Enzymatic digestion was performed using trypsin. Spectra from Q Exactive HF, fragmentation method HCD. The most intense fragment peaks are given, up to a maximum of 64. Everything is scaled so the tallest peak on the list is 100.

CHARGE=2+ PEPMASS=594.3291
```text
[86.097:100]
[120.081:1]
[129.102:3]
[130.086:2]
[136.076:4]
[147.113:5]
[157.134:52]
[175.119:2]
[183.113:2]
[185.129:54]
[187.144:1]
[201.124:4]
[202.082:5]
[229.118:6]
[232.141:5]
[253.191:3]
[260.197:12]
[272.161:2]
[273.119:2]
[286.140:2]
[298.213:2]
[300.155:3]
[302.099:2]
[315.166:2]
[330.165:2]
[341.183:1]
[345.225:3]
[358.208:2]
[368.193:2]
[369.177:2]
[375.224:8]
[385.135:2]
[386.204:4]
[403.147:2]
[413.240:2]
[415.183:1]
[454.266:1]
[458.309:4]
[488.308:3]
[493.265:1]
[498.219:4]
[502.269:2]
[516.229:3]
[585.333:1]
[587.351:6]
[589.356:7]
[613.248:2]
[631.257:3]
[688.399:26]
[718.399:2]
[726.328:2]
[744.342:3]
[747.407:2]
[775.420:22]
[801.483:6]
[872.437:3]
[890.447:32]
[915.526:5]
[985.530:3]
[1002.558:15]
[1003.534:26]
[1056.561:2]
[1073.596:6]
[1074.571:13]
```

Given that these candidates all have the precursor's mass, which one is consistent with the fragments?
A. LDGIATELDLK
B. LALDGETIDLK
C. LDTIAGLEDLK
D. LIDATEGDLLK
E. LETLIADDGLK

B, i.e. LALDGETIDLK.

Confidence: secure
Interpreted peaks:
immonium L/I: 86.10
y1-H2O: 129.10
y1-NH3: 130.09
y1: 147.11
a2: 157.13
b2: 185.13
int LD-CO: 201.12
int LD: 229.12
y2: 260.20
int LDG: 286.14
b3: 298.21
int ALD: 300.16
int DGE: 302.10
int TID: 330.17
y3: 375.22
int DGET: 403.15
b4: 413.24
int LDGE: 415.18
y4: 488.31
y9-H2O++: 493.27
y9++: 502.27
y5: 589.36
y6: 718.40
y7: 775.42
y8-H2O: 872.44
y8: 890.45
y9: 1003.53
y10-H2O: 1056.56
y10: 1074.57
Probably mixed in: IASNITELIGR, charge 2, m/z 593.84; its peaks: y1 175.12, y2 232.14, b3 272.16, y3 345.23, b4 386.20, y4 458.31, y5 587.35, y6 688.40, y7 801.48, y8 915.53, y9 1002.56, y10 1073.60